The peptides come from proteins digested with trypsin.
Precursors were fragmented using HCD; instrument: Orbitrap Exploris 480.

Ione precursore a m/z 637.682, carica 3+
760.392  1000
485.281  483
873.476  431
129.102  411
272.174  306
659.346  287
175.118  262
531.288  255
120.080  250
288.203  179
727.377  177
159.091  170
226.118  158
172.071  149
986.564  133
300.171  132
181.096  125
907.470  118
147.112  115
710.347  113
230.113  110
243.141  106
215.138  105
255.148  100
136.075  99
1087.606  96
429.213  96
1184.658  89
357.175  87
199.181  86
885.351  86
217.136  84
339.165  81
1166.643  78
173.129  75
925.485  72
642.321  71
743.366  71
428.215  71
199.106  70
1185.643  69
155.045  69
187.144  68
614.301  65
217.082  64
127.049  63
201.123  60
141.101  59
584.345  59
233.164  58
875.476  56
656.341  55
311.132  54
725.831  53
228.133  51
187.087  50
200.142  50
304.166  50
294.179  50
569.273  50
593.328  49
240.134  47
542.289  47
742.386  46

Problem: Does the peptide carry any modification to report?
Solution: No modifications to list.

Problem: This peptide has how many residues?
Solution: 16 residues in total.

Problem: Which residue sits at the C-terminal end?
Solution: Arginine, i.e. R.

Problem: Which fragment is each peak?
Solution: 175.118 (y1), 288.203 (y2), 531.288 (y4), 659.346 (y5), 760.392 (y6), 873.476 (y7), 986.564 (y8), 1087.606 (y9), 1184.658 (y10), 300.171 (b2), 429.213 (b3), 542.289 (b4), 656.341 (b5), 727.377 (b6), 925.485 (b8), 642.321 (y5-NH3), 742.386 (y6-H2O), 743.366 (y6-NH3), 1166.643 (y10-H2O), 710.347 (b6-NH3), 907.470 (b8-H2O), 272.174 (a2), 181.096 (internal PT-H2O), 187.144 (internal TL-CO), 199.106 (internal PT), 215.138 (internal TL), 228.133 (internal LN), 230.113 (internal TQ), 339.165 (internal ELN-H2O), 357.175 (internal ELN), 428.215 (internal ELNA), 159.091 (immonium W)

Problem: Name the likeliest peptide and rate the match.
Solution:
1) WIELNAPTLITQNELR: 99%

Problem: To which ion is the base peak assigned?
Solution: At m/z 760.392: y6, corresponding to the last 6 residues (TQNELR), charge 1+.

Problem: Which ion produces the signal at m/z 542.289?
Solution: m/z 542.289, ion b4, the first 4 residues (WIEL), charge 1+.

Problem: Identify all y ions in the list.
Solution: y1, y2, y4, y5, y6, y7, y8, y9 and y10.